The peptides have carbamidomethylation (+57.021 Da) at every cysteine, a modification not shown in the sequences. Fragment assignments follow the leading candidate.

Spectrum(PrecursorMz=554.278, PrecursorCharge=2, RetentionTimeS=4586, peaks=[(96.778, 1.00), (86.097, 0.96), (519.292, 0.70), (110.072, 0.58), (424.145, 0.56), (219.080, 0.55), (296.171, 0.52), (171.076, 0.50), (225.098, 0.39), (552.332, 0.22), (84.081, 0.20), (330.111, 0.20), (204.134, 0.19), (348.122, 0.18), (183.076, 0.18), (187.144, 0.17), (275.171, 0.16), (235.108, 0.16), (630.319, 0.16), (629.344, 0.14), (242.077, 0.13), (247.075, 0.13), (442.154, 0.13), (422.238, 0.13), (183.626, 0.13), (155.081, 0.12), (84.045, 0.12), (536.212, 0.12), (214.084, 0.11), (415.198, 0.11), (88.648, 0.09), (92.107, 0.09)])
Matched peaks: 84.045: immonium Q-NH3, 84.081: immonium K-NH3, 86.097: immonium L/I, 204.134: y2+, 219.080: a2+, 247.075: b2+, 275.171: y3+, 330.111: b3-H2O+, 348.122: b3+, 422.238: y4+, 519.292: y5+, 630.319: y6-NH3+
Peptide: DMTLQPFAGK (0.99)
PTMs: none; Intensity explained: 40%; Backbone bonds with an ion: 6 of 9; Protein: Glutathione peroxidase homolog BsaA (bsaA, P52035); Observed mass: 1106.541 Da

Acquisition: Species listed for the study: Escherichia coli and Bacillus subtilis subsp. subtilis 6051-HGW. The proteins were cleaved with trypsin. Instrument = Q Exactive Plus; fragmentation = HCD.